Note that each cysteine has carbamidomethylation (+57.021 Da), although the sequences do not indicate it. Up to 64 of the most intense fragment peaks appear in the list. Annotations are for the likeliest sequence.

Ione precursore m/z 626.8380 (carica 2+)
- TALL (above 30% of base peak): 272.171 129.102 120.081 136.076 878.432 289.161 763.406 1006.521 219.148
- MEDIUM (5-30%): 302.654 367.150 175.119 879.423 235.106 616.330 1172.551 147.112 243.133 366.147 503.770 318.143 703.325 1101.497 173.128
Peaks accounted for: Imm-F 120.081, y7 878.432, y2 289.161, y6 763.406, y8 1006.521, a2 219.148, y1 175.119, y5 616.330, y8^2 503.770
Plausible peptides:
1. FVKDFVLDNR (prob. 0.99)
Molecular formula: C58H89N15O16
Calculated monoisotopic mass: 1251.6612 Da
Bonds covered: 6 of 9
Precursor neutral mass: 1251.661 Da
Order taken from the database: F1-V2, V6-D8

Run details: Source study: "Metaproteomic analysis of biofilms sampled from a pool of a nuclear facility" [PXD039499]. Recorded for this sample: organism: biofilm bacterial community (Sphingomonas, Caulobacter, Acidovorax); material: biofilm scraped from pool wall; setting: storage pool for radioactive materials in a nuclear facility. Digestion of the proteins employed trypsin. The experiment used Q Exactive HF as its mass spectrometer.